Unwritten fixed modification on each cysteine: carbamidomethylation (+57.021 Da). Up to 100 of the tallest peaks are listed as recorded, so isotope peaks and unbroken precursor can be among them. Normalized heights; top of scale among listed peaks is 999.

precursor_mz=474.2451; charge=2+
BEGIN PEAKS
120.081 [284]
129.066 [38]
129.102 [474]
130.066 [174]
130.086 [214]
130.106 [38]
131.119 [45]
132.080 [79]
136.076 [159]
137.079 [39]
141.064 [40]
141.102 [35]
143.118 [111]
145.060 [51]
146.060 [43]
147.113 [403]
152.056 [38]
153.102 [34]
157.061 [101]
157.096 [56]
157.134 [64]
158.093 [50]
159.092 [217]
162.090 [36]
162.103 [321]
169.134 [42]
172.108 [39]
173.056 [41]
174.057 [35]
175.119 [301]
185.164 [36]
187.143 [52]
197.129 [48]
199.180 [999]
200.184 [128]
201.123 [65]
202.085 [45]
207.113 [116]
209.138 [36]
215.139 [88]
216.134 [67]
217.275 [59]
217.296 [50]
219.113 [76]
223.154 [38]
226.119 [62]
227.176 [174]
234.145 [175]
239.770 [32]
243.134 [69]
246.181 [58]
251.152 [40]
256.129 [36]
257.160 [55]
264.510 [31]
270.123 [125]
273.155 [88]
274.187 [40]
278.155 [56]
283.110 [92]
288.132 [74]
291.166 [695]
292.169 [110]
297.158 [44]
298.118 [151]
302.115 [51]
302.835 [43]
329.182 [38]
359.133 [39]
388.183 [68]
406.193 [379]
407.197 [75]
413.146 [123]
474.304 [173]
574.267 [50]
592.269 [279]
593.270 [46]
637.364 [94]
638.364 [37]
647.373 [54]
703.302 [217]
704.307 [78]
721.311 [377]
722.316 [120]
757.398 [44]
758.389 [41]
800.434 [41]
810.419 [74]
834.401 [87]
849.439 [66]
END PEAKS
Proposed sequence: LIEWDGSK [0.99]
Mods: none | Formula: C43H66N10O14 | Calculated mass: 946.4760 Da | Precursor mass error: -0.4 ppm | Protein's organism: Proteus mirabilis | Observed mass: 946.476 Da
Interpreted peaks: y1 147.113, y2 234.145, y3 291.166, y4 406.193, y5 592.269, y6 721.311, y7 834.401, b2 227.176, y1-H2O 129.102, y1-NH3 130.086, y2-H2O 216.134, y3-H2O 273.155, y4-H2O 388.183, y5-H2O 574.267, y6-H2O 703.302, a2 199.180, GS internal 145.060, DG internal 173.056, IE-CO internal 215.139, IE internal 243.134, WD internal 302.115, WDG internal 359.133, imm W 159.092, y1-H2O M+1 130.106, a2 M+1 200.184, y3 M+1 292.169, y4 M+1 407.197, y5 M+1 593.270, y6-H2O M+1 704.307, y6 M+1 722.316

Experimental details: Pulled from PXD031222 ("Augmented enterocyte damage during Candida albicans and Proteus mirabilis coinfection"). Organisms in this study: Candida albicans and Proteus mirabilis HI4320. Conditions of this sample: strain: HI4320; medium: KBM cell culture medium; treatment: none (unconditioned medium); time: 5 h. For digestion, trypsin was used. Instrument for these spectra: Q Exactive HF.